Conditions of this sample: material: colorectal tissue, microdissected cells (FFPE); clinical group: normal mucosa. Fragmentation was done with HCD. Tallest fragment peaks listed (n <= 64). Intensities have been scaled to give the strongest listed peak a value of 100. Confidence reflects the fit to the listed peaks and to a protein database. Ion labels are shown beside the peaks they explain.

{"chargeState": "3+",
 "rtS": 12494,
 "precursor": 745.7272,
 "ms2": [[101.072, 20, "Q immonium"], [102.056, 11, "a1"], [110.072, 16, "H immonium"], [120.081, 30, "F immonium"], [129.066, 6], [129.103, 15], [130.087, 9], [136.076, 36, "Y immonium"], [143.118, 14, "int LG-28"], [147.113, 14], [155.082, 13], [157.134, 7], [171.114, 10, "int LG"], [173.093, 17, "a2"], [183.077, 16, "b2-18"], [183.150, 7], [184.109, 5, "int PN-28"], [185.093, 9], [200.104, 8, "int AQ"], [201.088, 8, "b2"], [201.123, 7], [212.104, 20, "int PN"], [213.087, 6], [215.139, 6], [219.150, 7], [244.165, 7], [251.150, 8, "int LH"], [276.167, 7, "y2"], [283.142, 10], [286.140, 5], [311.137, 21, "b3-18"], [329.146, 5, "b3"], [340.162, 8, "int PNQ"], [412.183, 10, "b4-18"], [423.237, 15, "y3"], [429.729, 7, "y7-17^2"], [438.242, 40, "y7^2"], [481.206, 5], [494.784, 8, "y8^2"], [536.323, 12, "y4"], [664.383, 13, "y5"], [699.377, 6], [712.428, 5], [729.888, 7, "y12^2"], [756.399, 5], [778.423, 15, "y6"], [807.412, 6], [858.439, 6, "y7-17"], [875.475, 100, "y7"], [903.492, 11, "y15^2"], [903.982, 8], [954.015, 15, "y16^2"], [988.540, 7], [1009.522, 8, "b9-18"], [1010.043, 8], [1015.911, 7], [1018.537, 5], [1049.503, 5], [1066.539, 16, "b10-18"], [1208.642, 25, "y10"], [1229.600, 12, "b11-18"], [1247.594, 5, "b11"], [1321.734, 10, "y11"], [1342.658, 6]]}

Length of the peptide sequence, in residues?
Its length is 19 residues.

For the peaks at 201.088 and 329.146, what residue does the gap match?
The difference is 128.058, which corresponds to glutamine (Q), residue mass 128.059.

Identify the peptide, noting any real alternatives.
EAQTSFLHLGYLPNQLFRT
Certainty: 99%
Could also be: none found

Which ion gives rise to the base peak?
m/z 875.475, ion y7, the last 7 residues (PNQLFRT), charge 1+.

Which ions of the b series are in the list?
b2, b3 and b11.

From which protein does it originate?
ATP-dependent RNA helicase DDX1 (DDX1, Q92499), residues 721 to 739.

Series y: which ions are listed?
y2, y3, y4, y5, y6, y7, y8, y10, y11, y12, y15 and y16.